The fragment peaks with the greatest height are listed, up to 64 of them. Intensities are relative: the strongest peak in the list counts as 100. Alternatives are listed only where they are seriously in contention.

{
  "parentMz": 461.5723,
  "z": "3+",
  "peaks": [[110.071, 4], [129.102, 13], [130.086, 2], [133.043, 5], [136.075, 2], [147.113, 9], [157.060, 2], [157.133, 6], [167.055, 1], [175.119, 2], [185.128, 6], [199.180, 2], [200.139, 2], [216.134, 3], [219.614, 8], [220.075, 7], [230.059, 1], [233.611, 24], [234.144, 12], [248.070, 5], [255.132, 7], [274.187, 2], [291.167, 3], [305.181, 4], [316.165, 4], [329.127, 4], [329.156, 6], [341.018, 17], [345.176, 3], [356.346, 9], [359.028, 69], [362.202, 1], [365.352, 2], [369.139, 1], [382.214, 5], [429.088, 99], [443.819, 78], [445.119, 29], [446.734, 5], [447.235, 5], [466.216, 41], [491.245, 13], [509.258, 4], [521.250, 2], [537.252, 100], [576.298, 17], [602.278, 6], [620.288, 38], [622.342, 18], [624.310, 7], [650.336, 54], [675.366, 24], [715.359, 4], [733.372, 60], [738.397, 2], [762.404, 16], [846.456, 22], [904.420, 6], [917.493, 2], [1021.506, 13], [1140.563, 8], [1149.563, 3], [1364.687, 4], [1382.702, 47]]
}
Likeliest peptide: [+57.0215]-RDHALLEEQSK [likely]; else RD[+57.0215]HALLEEQSK [long shot]
Peak labels (best match): 110.07 is Imm-H, 129.10 is y1-H2O+, 130.09 is y1-NH3+, 147.11 is y1+, 157.13 is internal AL-CO, 185.13 is internal AL, 216.13 is y2-H2O+, 233.61 is b3++, 234.14 is y2+, 329.16 is b2+, 345.18 is y3-NH3+, 362.20 is y3+, 382.21 is b6++, 446.73 is b7++, 447.24 is b7++ isotope, 466.22 is b3+, 491.25 is y4+, 509.26 is a4+, 537.25 is b4+, 602.28 is y5-H2O+, 620.29 is y5+, 622.34 is a5+, 650.34 is b5+, 715.36 is y6-H2O+, 733.37 is y6+, 846.46 is y7+, 917.49 is y8+, 1021.51 is b8+, 1149.56 is b9+, 1382.70 is precursor+

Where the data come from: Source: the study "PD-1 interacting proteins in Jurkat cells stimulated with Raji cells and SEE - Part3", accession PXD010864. In terms of species, the sample is from Homo sapiens. Sample details: strain: Jurkat T cells with Raji B cells; material: cell lysate; extract: Strep-Tactin affinity purification of PD-1 complexes. Digested with trypsin. Recorded on Orbitrap Fusion Lumos. These are deconvoluted peaks, so an ion of higher charge, the precursor included, can appear at its 1+ m/z.